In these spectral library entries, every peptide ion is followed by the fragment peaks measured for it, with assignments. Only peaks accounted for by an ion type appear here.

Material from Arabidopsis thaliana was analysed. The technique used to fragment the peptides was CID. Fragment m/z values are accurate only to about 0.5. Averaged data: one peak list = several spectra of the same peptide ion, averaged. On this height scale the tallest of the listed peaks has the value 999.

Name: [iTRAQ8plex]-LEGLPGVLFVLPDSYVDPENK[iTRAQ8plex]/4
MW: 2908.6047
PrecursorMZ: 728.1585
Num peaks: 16
451.4 69 y(1)
565.4 34 y(2)
665.5 999 b(10)++
717.4 100 b(4)
718.5 49 b(4) isotope
774.5 32 y(4)-NH3
790.9 294 y(11)++
791.6 253 y(4)
792.6 33 y(4) isotope
840.4 148 y(12)++
906.5 44 y(5)
914.3 269 y(13)++
970.6 140 b(7) or y(14)++
1005.6 45 y(6)
1083.8 64 b(8)
1097.3 42 y(17)++
Probability correct: 99%